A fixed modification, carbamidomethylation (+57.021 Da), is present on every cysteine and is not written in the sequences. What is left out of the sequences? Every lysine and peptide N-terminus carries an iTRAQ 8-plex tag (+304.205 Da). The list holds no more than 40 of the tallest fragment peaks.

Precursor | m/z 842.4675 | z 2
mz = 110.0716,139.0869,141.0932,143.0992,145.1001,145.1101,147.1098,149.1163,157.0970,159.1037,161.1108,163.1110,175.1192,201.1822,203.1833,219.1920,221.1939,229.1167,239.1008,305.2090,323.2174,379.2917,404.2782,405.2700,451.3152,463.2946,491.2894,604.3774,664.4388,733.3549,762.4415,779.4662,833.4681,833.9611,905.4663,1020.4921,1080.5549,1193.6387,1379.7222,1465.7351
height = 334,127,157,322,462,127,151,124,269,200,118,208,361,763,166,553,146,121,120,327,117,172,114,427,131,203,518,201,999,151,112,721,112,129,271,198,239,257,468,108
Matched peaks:
ion	m/z
y_1 +R	175.1192
y_3 +KG	664.4388
y_4 +N[Deamidated]	779.4662
y_7 +GED	1080.5549
y_8 +I	1193.6387
b_1 +W	491.2894
b_2 +I	604.3774
b_5 +GED	905.4663
b_6 +N[Deamidated]	1020.4921
y_4-NH3	762.4415
a_1	463.2946
prec-H2O++	833.4681
prec-NH3++	833.9611
What it could be:
- WIGEDN[Deamidated]KGR (99%)
Chemical formula: C60[13C]14H118N20[15N]2O22 | Error: +0.2 ppm | Matched intensity: 40% | Backbone bonds with an ion: 5 of 8 | From protein: Elongation factor 1-gamma (C7M84_022687, A0A3R7NDA8) | Location: 406-414 | Protein's organism: Penaeus vannamei | Residues the ladder does not order: G3-D5, K7-G8

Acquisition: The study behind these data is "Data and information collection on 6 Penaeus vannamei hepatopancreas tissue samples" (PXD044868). The sample comes from Penaeus vannamei. Conditions of this sample: material: hepatopancreas; treatment: white spot syndrome virus infection; time: 12 h post infection. The peptides come from proteins digested with trypsin. Recorded on Q Exactive HF.